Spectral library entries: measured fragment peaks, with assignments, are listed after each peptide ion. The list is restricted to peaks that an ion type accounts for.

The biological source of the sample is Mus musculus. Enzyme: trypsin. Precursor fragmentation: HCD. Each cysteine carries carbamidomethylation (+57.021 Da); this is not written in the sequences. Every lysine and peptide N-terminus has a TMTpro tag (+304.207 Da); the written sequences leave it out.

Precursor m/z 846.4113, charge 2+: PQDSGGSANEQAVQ
147.076 [100] [y1]
200.103 [12] [QA internal]
240.098 [15] [EQ-H2O internal]
244.093 [23] [QD internal]
246.145 [48] [y2]
258.108 [8] [EQ internal]
372.151 [17] [NEQ internal]
443.188 [11] [ANEQ internal]
530.326 [36] [b2]
645.352 [67] [b3]
732.384 [41] [b4]
789.406 [38] [b5]
905.464 [9] [a7]
915.449 [28] [b7-H2O]
933.459 [65] [b7]
976.501 [10] [a8]
986.485 [37] [b8-H2O]
1004.496 [86] [b8]
1118.539 [53] [b9]
1247.583 [66] [b10]
1375.641 [43] [b11]
1446.679 [45] [b12]
1545.749 [13] [b13]
Match probability: 99%

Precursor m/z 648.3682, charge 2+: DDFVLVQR
120.081 [24] [immonium F]
158.092 [9] [y1-NH3]
175.119 [67] [y1]
286.151 [20] [y2-NH3]
420.241 [15] [b1]
535.269 [38] [b2]
639.363 [9] [precursor-H2O^2]
682.337 [34] [b3]
761.466 [100] [y6]
781.405 [63] [b4]
876.493 [64] [y7]
894.489 [52] [b5]
993.559 [26] [b6]
Match probability: 99%

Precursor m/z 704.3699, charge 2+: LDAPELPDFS
120.081 [66] [immonium F]
185.092 [14] [PD-CO internal]
213.087 [86] [PD internal]
235.108 [11] [y2-H2O]
253.119 [15] [y2]
305.215 [15] [whole tag]
326.171 [11] [LPD internal]
360.156 [18] [PDF internal]
418.298 [14] [b1]
447.187 [9] [y4-H2O]
465.198 [44] [y4]
533.326 [41] [b2]
604.363 [59] [b3]
802.464 [8] [a5]
830.458 [100] [b5]
915.545 [14] [a6]
943.541 [87] [b6]
1155.621 [10] [b8]
Match probability: 99%

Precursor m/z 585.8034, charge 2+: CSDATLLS
199.180 [4] [LL-CO internal]
201.123 [11] [y2-H2O]
203.066 [1] [SD internal]
219.134 [15] [y2]
227.175 [3] [LL internal]
314.207 [4] [y3-H2O]
465.245 [9] [b1]
552.277 [5] [b2]
649.293 [1] [b3-H2O]
667.304 [35] [b3]
710.346 [2] [a4]
738.341 [34] [b4]
811.395 [5] [a5]
821.378 [100] [b5-H2O]
839.389 [100] [b5]
924.477 [7] [a6]
934.462 [16] [b6-H2O]
952.472 [53] [b6]
Match probability: 99%